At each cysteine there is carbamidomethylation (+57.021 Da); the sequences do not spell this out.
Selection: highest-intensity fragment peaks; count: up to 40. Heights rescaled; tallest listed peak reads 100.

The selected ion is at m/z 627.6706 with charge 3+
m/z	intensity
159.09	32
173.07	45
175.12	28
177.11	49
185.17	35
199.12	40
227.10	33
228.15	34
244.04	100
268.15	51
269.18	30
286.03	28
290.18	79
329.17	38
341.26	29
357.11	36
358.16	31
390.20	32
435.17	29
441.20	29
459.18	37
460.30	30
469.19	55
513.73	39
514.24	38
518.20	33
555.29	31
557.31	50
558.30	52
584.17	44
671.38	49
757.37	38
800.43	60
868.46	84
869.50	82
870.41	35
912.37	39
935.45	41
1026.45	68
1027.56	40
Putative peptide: DGAIVQLGTPEELVTNPK (99%)
Mods: none
Calculated mass: 1879.9891 Da
Cleavages seen: 9 of 17
Protein's organism: Trichodesmium erythraeum
Observed mass: 1879.990 Da
Order not fixed by the main ion series: D1-G2, A3-I4, V5-Q6, L7-T9, P10-E11, N16-K18
Annotation:
159.09	32	?
173.07	45	b2
175.12	28	?
177.11	49	?
185.17	35	?
199.12	40	?
227.10	33	?
228.15	34	?
244.04	100	b3 or y2
268.15	51	?
269.18	30	?
286.03	28	?
290.18	79	?
329.17	38	?
341.26	29	y3-NH3
357.11	36	b4
358.16	31	y3
390.20	32	?
435.17	29	?
441.20	29	y4-H2O
459.18	37	y4
460.30	30	?
469.19	55	?
513.73	39	y9 2+
514.24	38	?
518.20	33	?
555.29	31	?
557.31	50	?
558.30	52	y5
584.17	44	b6
671.38	49	y6
757.37	38	?
800.43	60	y7
868.46	84	?
869.50	82	?
870.41	35	?
912.37	39	?
935.45	41	?
1026.45	68	y9
1027.56	40	y9 iso1

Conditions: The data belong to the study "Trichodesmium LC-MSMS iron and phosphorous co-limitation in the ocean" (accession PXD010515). Sample: Trichodesmium erythraeum IMS101. Sample details: strain: IMS101. Cleavage enzyme: trypsin. The peptides were measured on Orbitrap Fusion. Fragment tolerance: 0.5 m/z.